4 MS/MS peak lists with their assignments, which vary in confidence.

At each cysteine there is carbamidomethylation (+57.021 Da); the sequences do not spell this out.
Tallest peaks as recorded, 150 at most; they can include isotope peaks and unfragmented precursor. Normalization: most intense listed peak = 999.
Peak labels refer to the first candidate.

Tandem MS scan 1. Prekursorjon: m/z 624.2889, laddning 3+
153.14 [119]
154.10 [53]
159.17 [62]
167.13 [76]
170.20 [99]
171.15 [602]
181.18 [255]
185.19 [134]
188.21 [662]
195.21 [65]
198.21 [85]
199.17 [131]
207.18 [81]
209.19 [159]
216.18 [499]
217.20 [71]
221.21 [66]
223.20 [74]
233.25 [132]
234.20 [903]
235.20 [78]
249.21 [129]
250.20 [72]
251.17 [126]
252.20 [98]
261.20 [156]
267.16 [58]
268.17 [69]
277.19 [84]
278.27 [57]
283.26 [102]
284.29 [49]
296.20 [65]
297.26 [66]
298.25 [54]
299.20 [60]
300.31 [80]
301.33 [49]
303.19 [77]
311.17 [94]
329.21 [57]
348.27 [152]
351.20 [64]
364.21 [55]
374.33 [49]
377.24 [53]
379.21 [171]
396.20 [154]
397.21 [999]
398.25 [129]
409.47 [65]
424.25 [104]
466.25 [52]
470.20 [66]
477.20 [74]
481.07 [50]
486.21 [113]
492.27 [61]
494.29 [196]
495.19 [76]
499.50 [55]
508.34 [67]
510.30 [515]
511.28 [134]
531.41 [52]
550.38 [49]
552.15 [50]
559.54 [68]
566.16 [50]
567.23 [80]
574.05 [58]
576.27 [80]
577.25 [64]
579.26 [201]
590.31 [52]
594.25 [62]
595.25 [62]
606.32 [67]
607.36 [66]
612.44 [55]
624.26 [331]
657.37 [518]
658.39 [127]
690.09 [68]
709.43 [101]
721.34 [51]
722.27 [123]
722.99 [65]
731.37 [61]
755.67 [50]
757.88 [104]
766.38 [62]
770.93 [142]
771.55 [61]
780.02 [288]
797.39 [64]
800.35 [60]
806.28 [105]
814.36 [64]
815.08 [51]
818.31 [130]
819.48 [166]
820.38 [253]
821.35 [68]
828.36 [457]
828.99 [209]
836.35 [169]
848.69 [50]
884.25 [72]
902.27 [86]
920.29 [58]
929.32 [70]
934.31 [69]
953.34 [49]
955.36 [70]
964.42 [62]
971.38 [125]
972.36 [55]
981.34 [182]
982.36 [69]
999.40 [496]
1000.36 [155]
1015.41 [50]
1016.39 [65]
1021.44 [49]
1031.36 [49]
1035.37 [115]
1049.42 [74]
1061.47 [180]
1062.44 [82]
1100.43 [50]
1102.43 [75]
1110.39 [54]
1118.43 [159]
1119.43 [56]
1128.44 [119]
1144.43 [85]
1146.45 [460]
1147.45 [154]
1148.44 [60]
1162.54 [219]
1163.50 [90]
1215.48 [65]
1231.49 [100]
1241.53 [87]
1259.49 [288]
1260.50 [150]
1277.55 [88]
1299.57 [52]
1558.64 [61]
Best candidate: unidentified

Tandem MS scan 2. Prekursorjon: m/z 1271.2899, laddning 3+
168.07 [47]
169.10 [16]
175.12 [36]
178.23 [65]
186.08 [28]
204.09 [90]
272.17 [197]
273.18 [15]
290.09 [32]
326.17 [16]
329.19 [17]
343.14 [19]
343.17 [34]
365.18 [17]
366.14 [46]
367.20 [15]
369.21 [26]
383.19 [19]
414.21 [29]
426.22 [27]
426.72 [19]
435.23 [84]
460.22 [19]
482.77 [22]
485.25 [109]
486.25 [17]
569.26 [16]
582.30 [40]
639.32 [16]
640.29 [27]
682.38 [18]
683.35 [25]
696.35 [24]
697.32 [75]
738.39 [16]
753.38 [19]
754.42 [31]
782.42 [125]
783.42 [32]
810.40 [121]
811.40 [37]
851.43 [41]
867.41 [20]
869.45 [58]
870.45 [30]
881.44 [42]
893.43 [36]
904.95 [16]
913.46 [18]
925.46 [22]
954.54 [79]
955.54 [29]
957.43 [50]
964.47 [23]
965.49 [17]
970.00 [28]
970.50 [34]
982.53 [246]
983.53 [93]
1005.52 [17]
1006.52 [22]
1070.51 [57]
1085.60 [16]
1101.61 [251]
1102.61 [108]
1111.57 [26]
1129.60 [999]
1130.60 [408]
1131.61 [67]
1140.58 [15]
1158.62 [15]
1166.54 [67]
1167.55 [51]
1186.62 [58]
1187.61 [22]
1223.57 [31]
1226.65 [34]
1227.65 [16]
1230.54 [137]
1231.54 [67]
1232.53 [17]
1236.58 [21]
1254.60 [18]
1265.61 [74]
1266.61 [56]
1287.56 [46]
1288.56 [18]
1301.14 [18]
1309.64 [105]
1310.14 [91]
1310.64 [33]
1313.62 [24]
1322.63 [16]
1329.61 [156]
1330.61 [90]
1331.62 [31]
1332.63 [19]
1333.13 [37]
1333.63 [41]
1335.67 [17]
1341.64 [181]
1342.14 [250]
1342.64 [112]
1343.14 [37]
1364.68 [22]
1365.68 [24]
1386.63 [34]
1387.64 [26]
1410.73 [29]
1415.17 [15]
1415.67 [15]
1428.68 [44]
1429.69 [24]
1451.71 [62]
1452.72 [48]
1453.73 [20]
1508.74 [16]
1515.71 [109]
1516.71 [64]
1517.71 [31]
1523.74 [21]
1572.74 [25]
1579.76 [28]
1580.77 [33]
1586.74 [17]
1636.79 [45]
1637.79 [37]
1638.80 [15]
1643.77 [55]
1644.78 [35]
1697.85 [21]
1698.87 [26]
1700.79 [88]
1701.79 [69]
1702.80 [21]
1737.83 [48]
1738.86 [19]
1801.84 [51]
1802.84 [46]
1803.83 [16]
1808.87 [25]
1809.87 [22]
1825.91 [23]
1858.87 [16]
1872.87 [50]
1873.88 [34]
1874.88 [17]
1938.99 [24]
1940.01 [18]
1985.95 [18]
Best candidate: unknown

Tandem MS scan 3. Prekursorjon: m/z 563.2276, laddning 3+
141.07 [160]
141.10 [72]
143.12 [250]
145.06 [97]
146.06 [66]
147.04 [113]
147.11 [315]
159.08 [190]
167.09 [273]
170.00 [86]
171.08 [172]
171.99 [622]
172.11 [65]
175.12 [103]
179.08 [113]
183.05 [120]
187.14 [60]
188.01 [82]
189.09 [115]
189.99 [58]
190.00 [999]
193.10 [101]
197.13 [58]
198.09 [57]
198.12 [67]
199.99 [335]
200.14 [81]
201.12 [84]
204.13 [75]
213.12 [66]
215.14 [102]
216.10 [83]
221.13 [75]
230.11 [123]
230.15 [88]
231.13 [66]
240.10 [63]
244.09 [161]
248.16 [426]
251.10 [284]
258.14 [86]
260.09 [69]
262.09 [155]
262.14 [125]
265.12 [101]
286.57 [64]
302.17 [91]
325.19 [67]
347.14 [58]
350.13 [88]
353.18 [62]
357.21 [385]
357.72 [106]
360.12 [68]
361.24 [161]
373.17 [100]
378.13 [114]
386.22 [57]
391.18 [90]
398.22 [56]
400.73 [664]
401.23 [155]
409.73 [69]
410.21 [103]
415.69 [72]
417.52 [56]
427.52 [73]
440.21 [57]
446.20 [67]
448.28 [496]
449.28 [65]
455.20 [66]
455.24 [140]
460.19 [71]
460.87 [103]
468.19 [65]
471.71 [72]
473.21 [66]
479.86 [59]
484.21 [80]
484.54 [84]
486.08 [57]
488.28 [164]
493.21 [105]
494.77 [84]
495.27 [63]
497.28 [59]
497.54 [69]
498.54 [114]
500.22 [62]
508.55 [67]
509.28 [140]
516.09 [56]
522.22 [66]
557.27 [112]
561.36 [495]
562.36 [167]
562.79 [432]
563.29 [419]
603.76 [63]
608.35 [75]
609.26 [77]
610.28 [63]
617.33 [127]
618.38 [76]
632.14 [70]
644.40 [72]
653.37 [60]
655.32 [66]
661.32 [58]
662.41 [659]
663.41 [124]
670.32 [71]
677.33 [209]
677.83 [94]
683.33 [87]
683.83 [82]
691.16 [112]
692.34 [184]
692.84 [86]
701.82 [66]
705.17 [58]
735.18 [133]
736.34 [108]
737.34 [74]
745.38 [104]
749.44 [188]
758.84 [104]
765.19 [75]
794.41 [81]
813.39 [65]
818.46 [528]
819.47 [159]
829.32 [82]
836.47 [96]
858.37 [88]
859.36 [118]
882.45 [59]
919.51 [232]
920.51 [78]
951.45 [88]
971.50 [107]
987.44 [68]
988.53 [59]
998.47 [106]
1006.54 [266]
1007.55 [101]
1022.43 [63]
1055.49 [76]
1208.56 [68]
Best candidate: no peptide assigned

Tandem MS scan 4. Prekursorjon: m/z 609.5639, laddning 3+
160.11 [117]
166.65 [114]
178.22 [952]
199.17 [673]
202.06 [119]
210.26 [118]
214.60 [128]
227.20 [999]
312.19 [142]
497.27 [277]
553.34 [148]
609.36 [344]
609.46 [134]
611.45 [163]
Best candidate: no reliable match

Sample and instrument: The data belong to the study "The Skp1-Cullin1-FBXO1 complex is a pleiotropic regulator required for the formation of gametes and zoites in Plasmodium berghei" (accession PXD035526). Sample species: Plasmodium berghei anka. Formaldehyde-fixed parasites lysed in RIPA, anti-HA magnetic bead immunoprecipitation, on-bead urea reduction/alkylation and trypsin digestion, C18 desalting; nanoLC-ESI-MS/MS DDA on Q Exactive Plus or Orbitrap Fusion Lumos, 90 min C18 gradient. Low-resolution MS/MS; allow 0.5 m/z on fragment masses.